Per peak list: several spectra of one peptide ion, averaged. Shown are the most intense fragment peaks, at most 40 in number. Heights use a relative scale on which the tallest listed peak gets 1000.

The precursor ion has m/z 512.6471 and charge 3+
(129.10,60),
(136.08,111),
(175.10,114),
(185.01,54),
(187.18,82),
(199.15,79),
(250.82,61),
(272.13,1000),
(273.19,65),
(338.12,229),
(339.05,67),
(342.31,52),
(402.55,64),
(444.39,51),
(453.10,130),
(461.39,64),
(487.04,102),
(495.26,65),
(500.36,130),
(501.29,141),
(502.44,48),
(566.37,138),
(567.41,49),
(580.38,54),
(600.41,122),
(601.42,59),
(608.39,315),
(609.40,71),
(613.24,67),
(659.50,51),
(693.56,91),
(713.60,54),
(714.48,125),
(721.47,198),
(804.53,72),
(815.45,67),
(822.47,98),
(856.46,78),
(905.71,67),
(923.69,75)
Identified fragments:
mz,ion
175.10,y1 +R
272.13,y2 +P
500.36,y4 +ID
250.82,y4^2
613.24,y5 +L
714.48,y6 +T
815.45,y7 +T
129.10,b2 +GA
495.26,b5 +RPL
608.39,b6 +L
721.47,b7 +L
822.47,b8 +T
923.69,b9 +T
804.53,b8-18
566.37,b11-18^2
580.38,a6
609.40,b6 iso1
Ranked matches:
1. GARPLLLTTLIDPR | very strong, 99%
Elemental formula: C69H122N20O19
Calculated monoisotopic mass: 1534.9195 Da
Bond coverage: 9 of 13
Protein: Iron(3+)-hydroxamate-binding protein FhuD (fhuD, P07822)
Position in protein: 173-186
Taxon: Escherichia coli
Residues the ladder does not order: G1-A2, R3-L5, I11-D12

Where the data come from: Sample from Escherichia coli. Fragmentation = HCD. Fragments were measured at unit resolution, so match them within 0.5 m/z.